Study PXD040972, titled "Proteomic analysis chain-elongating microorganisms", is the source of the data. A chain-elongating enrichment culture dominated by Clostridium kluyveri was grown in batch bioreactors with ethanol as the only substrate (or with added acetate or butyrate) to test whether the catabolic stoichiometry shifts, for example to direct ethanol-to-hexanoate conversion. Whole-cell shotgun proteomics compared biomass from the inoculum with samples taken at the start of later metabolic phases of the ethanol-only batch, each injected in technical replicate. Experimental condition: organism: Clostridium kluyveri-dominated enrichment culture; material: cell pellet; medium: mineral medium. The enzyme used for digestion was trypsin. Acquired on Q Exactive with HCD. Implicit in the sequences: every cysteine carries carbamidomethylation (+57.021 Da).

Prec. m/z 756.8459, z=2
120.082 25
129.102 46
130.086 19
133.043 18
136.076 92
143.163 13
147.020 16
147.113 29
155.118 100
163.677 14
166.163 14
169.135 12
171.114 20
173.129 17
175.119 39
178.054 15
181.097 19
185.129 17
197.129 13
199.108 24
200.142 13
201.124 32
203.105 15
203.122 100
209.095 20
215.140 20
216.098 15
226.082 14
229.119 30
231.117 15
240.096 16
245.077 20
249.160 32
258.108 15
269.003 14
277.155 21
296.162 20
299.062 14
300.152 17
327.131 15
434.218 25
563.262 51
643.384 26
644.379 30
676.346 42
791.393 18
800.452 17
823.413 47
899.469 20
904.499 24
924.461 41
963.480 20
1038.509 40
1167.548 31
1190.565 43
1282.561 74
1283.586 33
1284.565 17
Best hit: VMDENTFIEQMR
P(correct): 99%
Calculated monoisotopic mass: 1511.6748 Da
Precursor error: +1.6 ppm
Backbone bonds with an ion: 9 of 11
Termini: one end was not made by the enzyme
Ions assigned: 120.082 Imm-F, 175.119 y1, 203.122 a2, 231.117 b2, 434.218 y3, 563.262 y4, 676.346 y5, 823.413 y6, 924.461 y7, 1038.509 y8, 1167.548 y9